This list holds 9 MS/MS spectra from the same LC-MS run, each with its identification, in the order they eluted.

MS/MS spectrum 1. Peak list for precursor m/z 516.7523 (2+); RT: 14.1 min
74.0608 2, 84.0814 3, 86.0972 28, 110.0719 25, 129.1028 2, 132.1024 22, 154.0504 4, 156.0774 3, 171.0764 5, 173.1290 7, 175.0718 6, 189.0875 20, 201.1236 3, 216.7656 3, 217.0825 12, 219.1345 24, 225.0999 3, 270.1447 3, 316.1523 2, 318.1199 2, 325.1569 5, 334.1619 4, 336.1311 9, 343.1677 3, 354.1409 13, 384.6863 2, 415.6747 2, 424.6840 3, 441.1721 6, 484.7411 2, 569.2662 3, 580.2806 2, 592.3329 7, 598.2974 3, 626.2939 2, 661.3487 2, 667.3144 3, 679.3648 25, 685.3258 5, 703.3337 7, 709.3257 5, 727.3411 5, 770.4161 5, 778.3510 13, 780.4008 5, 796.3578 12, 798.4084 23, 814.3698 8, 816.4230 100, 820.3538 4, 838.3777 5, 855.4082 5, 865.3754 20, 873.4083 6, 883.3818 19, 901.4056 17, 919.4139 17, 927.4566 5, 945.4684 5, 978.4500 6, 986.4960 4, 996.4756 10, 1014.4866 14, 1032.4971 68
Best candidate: SEHSKGTSSI (0.99)
Molecular formula: C41H69N13O18
Monoisotopic mass: 1031.4884 Da
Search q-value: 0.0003
Stretches of unproven order: none
Fragment assignments:
74.06  T immonium
84.08  K-NH3 immonium
86.10  L/I immonium
110.07  H immonium
132.10  y1+
175.07  int SS
189.09  a2+
201.12  y2-H2O+
217.08  b2+
219.13  y2+
225.10  int HS
336.13  b3-H2O+
354.14  b3+
441.17  b4+
569.27  b5+
592.33  y6+
598.30  a6+
626.29  b6+
661.35  y7-H2O+
679.36  y7+
709.33  b7-H2O+
727.34  b7+
796.36  b8-H2O+
798.41  y8-H2O+
814.37  b8+
816.42  y8+
873.41  a9+
901.41  b9+
927.46  y9-H2O+
945.47  y9+
1032.50  precursor+

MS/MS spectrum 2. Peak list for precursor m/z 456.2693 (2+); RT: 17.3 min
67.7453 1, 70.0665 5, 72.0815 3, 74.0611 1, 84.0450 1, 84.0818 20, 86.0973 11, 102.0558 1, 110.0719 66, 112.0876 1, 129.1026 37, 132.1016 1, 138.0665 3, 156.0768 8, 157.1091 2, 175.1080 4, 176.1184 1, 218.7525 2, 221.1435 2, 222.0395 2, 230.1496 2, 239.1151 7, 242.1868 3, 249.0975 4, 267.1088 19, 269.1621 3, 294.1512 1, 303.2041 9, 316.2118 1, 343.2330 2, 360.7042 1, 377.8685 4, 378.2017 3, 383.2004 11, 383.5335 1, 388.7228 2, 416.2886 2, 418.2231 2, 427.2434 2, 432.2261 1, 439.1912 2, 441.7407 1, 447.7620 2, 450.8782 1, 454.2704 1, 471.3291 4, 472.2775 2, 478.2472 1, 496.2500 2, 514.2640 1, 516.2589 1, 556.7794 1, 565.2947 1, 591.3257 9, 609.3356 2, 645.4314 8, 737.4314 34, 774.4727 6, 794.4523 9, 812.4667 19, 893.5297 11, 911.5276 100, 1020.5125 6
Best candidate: HETKLKGV (0.99)
Molecular formula: C40H70N12O12
Monoisotopic mass: 910.5236 Da
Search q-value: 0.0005
Stretches of unproven order: T3-K4
Fragment assignments:
72.08  V immonium
74.06  T immonium
84.05  E-H2O immonium
84.08  K-NH3 immonium
86.10  L/I immonium
102.06  E immonium
110.07  H immonium
175.11  y2+
230.15  int TK
239.12  a2+
242.19  int KL
249.10  b2-H2O+
267.11  b2+
303.20  y3+
343.23  int TKL
360.70  b6-NH3++
388.72  b7-H2O++
416.29  y4+
471.33  int TKLK
472.28  int ETKL
496.25  b4+
591.33  b5-H2O+
609.34  b5+
645.43  y6+
737.43  b6+
774.47  y7+
794.45  b7+
911.53  precursor+

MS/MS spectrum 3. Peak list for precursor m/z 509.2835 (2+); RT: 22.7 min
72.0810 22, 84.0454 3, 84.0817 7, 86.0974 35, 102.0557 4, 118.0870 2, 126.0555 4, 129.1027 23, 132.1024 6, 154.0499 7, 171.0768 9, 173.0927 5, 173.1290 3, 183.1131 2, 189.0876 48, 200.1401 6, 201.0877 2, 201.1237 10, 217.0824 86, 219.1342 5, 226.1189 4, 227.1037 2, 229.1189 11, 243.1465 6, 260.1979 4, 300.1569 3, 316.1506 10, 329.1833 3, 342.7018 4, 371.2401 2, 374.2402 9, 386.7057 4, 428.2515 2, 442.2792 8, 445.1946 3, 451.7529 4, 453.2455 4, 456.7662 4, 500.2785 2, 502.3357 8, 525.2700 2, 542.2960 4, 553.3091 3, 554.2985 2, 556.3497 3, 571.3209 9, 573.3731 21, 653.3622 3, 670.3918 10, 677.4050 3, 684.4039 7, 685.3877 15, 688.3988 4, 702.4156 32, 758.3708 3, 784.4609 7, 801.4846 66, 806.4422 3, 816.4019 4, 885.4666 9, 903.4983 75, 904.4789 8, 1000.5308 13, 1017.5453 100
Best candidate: SEVEAKNKI (0.99)
Molecular formula: C43H76N12O16
Monoisotopic mass: 1016.5502 Da
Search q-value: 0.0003
Stretches of unproven order: S1-E2
Fragment assignments:
72.08  V immonium
84.05  E-H2O immonium
84.08  K-NH3 immonium
86.10  L/I immonium
102.06  E immonium
132.10  y1+
173.09  int EA-CO
189.09  a2+
200.14  int AK
201.09  int EA
201.12  int EV-CO
217.08  b2+
229.12  int EV
243.15  int KN
260.20  y2+
300.16  int VEA
316.15  b3+
329.18  int EAK
371.24  int KNK
374.24  y3+
428.25  int VEAK
442.28  int AKNK
445.19  b4+
456.77  y8-H2O++
500.28  precursor-H2O++
502.34  y4+
556.35  y5-NH3+
573.37  y5+
684.40  y6-H2O+
685.39  y6-NH3+
702.42  y6+
758.37  b7+
784.46  y7-NH3+
801.48  y7+

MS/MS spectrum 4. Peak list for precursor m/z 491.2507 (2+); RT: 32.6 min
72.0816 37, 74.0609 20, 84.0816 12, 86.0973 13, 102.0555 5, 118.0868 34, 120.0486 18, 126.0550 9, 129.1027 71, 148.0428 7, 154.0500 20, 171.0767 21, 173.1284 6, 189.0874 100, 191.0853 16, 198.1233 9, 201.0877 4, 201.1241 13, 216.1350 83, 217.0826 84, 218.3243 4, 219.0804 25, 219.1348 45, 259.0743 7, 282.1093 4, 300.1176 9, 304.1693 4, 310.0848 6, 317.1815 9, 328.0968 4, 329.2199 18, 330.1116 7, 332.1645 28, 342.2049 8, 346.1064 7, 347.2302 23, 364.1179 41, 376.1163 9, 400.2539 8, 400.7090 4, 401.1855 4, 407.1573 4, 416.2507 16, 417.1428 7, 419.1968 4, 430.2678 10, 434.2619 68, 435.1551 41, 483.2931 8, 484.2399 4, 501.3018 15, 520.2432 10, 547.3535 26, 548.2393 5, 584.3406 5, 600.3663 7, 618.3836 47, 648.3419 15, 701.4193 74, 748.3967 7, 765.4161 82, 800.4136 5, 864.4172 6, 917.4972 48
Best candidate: SEM[+15.9949]AISKTV (0.99)
Molecular formula: C40H72N10O16S
Monoisotopic mass: 980.4848 Da
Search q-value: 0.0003
Stretches of unproven order: S1-E2
Fragment assignments:
72.08  V immonium
74.06  T immonium
84.08  K-NH3 immonium
86.10  L/I immonium
102.06  E immonium
118.09  y1+
189.09  a2+
191.09  int M[+15.9949]A-CO
198.12  int SK-H2O
201.12  y2-H2O+
216.14  int SK
217.08  b2+
219.08  int M[+15.9949]A
219.13  y2+
300.12  b3-CH4SO+
317.18  int SKT
329.22  y3-H2O+
332.16  int M[+15.9949]AI
346.11  b3-H2O+
347.23  y3+
364.12  b3+
400.25  int AISK
407.16  a4+
416.25  y4-H2O+
417.14  b4-H2O+
419.20  int M[+15.9949]AIS
430.27  int ISKT
434.26  y4+
435.16  b4+
484.24  b5-CH4SO+
520.24  a5+
548.24  b5+
618.38  y6+
701.42  y7-CH4SO+
748.40  y7-NH3+
765.42  y7+
800.41  b8-CH4SO+
864.42  b8+

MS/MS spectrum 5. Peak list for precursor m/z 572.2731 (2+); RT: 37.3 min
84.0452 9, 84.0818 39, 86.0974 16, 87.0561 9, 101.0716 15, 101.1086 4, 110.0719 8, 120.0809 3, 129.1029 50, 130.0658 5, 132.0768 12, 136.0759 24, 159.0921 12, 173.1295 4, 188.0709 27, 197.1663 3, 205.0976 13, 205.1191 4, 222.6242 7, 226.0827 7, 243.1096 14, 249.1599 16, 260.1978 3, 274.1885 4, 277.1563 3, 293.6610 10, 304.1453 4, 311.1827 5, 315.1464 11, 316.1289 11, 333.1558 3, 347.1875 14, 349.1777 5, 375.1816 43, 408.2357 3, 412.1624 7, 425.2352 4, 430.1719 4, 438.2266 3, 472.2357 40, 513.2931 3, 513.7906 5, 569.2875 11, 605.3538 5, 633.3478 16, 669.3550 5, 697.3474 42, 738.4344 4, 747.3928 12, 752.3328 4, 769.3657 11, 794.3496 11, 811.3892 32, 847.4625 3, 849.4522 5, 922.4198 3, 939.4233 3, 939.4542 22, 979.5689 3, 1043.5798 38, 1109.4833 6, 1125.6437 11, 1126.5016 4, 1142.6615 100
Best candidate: RM[+15.9949]APPQNQW (0.99)
Molecular formula: C49H74N16O14S
Monoisotopic mass: 1142.5291 Da
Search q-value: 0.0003
Stretches of unproven order: R1-M2
Fragment assignments:
84.05  Q-NH3 immonium
87.06  N immonium
101.07  Q immonium
159.09  W immonium
205.10  y1+
304.15  b2+
311.18  b3-CH4SO+
315.15  y2-H2O+
316.13  y2-NH3+
333.16  y2+
347.19  a3+
349.18  b6++
375.18  b3+
408.24  b4-CH4SO+
430.17  y3-NH3+
472.24  b4+
569.29  b5+
633.35  b6-CH4SO+
669.36  a6+
697.35  b6+
747.39  b7-CH4SO+
752.33  y6-NH3+
769.37  y6+
811.39  b7+
922.42  b8-NH3+
939.45  b8+

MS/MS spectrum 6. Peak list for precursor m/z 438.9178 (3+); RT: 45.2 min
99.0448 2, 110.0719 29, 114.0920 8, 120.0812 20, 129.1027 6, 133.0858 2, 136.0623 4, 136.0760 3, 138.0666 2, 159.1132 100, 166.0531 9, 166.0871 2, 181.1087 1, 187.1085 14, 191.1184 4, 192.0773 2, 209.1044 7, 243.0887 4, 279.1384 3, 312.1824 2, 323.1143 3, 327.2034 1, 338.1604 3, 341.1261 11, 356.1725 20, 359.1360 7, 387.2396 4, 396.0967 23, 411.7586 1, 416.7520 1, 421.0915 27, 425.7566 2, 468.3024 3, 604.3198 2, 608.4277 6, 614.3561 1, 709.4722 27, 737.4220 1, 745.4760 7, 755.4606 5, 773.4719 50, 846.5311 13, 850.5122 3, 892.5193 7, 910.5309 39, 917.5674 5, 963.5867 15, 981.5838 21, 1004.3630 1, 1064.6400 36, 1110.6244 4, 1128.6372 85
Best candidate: SVFAHPRKLLM[+15.9949] (0.99)
Molecular formula: C60H99N17O14S
Monoisotopic mass: 1313.7278 Da
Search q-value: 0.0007
Stretches of unproven order: F3-A4, P6-L9
Fragment assignments:
110.07  H immonium
120.08  F immonium
159.11  a2+
166.05  y1+
181.11  int AH-CO
187.11  b2+
209.10  int AH
279.14  y2+
356.17  int FAH
387.24  y6++
608.43  int PRKLL
614.36  y10++
709.47  y6-CH4SO+
773.47  y6+
846.53  y7-CH4SO+
910.53  y7+
917.57  y8-CH4SO+
1064.64  y9-CH4SO+
1128.64  y9+

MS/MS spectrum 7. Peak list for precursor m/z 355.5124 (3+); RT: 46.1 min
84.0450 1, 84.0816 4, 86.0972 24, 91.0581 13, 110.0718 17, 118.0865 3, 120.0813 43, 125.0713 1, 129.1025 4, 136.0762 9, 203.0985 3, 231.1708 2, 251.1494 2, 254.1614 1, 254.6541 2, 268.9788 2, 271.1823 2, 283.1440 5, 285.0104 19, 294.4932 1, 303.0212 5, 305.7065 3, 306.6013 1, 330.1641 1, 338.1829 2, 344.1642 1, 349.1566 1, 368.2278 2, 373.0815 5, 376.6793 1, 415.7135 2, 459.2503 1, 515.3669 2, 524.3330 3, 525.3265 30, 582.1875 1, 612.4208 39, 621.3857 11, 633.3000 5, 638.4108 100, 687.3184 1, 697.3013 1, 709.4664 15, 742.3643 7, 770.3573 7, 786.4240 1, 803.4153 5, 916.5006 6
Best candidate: M[+15.9949]PDHSIHLV (0.90)
Molecular formula: C46H73N13O14S
Monoisotopic mass: 1063.5121 Da
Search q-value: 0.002
Stretches of unproven order: P2-I6
Fragment assignments:
86.10  L/I immonium
110.07  H immonium
118.09  y1+
231.17  y2+
349.16  b6++
368.23  y3+
459.25  y8++
633.30  b6-CH4SO+
697.30  b6+
770.36  b7-CH4SO+

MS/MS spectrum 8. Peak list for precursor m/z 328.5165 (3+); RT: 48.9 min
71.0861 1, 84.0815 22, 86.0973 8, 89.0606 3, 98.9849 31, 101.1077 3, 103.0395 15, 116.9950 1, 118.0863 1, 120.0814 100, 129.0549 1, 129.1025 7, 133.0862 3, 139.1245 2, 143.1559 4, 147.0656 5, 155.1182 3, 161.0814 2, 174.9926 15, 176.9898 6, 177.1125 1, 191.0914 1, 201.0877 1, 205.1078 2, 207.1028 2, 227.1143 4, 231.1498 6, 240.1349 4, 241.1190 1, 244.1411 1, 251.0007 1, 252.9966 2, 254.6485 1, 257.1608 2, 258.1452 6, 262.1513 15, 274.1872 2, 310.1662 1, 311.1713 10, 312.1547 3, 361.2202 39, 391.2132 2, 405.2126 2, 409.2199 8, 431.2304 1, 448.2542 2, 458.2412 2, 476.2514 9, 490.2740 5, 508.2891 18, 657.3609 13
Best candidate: KEAFFSRV (0.99)
Molecular formula: C46H70N12O12
Monoisotopic mass: 982.5236 Da
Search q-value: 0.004
Stretches of unproven order: K1-E2, A3-F4
Fragment assignments:
84.08  K-NH3 immonium
101.11  a1+
118.09  y1+
120.08  F immonium
201.09  int EA
240.13  b2-H2O+
241.12  b2-NH3+
244.14  int SR
254.65  y4++
257.16  y2-NH3+
258.15  b2+
274.19  y2+
311.17  b3-H2O+
312.15  b3-NH3+
361.22  y3+
448.25  a4+
458.24  b4-H2O+
476.25  b4+
490.27  y4-H2O+
508.29  y4+

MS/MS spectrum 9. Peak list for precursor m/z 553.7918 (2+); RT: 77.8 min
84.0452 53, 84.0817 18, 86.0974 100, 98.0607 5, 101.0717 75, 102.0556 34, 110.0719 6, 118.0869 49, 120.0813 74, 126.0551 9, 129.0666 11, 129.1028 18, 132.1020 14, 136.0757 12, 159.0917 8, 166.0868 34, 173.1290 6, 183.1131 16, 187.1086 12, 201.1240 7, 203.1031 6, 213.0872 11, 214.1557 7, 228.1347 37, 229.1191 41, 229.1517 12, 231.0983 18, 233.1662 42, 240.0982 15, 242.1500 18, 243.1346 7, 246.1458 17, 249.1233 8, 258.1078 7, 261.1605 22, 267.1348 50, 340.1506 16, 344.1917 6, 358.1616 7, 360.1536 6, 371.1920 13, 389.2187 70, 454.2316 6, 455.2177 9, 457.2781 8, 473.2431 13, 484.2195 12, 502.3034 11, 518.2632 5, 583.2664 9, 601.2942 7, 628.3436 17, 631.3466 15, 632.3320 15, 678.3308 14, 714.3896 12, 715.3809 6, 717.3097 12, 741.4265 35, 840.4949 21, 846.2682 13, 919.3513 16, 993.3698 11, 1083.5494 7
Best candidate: FLQLETEQV (0.99)
Molecular formula: C50H79N11O17
Monoisotopic mass: 1105.5655 Da
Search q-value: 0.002
Stretches of unproven order: F1-L2, T6-E7
Fragment assignments:
84.05  E-H2O immonium
86.10  L/I immonium
101.07  Q immonium
102.06  E immonium
118.09  y1+
120.08  F immonium
228.13  y2-H2O+
229.12  y2-NH3+
233.17  a2+
246.15  y2+
261.16  b2+
358.16  y3-NH3+
371.19  int QLE
389.22  b3+
502.30  b4+
631.35  b5+
714.39  b6-H2O+

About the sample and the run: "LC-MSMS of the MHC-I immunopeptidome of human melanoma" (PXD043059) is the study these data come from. Sample: Homo sapiens. Conditions of this sample: extract: MHC class I immunoprecipitated peptides. Data were acquired on peptides that had not been treated with a protease. Spectra were acquired on orbitrap.